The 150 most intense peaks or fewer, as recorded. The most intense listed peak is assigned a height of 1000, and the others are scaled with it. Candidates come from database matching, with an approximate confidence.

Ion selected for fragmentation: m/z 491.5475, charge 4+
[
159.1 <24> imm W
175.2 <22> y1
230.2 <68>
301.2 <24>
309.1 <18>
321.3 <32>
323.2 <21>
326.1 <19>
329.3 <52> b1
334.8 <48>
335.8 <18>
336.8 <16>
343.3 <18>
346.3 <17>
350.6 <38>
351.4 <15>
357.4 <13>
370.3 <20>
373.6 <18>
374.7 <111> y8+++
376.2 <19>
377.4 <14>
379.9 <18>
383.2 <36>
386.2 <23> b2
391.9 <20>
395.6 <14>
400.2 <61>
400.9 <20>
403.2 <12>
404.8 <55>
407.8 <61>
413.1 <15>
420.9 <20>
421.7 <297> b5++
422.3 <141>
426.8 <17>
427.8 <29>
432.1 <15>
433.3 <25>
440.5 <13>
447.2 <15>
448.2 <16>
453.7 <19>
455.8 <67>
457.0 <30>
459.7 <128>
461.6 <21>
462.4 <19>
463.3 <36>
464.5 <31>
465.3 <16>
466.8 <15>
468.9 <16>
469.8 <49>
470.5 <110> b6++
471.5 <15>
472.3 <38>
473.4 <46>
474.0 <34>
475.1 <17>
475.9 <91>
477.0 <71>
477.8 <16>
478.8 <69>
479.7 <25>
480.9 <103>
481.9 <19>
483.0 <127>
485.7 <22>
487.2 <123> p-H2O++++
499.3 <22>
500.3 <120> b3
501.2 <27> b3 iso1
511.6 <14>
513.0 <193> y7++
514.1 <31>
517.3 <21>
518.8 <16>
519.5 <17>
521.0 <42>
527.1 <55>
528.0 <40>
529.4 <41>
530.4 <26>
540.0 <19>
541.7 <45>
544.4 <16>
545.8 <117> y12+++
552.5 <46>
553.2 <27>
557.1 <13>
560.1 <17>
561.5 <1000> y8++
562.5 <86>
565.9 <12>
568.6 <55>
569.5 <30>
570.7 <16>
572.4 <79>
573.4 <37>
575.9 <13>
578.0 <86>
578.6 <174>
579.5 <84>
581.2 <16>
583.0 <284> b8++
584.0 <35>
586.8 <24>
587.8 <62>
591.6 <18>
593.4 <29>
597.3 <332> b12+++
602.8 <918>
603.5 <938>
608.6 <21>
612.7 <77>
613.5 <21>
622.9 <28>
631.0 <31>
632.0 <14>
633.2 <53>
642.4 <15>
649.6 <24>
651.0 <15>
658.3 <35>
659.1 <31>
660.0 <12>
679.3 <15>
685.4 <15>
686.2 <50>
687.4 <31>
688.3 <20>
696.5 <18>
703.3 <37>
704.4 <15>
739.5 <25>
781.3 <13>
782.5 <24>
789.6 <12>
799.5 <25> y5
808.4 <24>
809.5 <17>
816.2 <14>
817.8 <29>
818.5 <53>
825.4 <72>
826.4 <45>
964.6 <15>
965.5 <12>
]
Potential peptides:
1. [TMT6plex]-VGNWRPPQPIK[TMT6plex]GR - 99%
Calculated mass: 1962.1681 Da
Mass error: -3.7 ppm
Share of listed intensity explained: 31%
Bonds covered: 7 of 12
Protein match: Carbonic anhydrase 3 (Ca3, P14141)
Position in protein: 241-253
Taxon: Rattus norvegicus
Precursor neutral mass: 1962.161 Da
Cleavage: one end was not made by the enzyme
Order taken from the database: W4-R5, P7-Q8, P9-G12

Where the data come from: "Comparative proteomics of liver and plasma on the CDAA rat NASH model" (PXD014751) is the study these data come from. Derived from Rattus norvegicus. The sample: strain: Han Wistar (RjHan:WI); time: 12 weeks on diet; diet: CDAA and CSAA animals mixed in one TMT plex. Digestion enzyme: trypsin. Measured on Orbitrap Fusion Lumos (CID). Fragment masses are of low resolution, good to about 0.5 m/z.